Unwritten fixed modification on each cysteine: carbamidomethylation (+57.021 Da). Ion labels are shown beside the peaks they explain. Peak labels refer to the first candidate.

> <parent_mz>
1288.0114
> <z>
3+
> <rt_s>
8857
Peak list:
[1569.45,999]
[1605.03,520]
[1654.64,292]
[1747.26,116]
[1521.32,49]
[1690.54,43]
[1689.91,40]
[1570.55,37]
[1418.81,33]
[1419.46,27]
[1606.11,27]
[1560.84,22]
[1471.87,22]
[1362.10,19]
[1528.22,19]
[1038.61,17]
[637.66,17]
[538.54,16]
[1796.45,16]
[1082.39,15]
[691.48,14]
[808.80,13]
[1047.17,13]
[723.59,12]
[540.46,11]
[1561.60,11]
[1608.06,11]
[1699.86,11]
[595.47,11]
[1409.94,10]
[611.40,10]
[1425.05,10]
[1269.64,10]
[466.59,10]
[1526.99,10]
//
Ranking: no confident match

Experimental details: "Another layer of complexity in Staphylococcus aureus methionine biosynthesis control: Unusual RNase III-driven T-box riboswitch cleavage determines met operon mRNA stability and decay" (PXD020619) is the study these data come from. Sample origin: Staphylococcus aureus subsp. aureus str. Newman. Proteolytic enzyme: trypsin. Fragmentation method: CID. The fragment scans are low resolution (about ±0.5 m/z).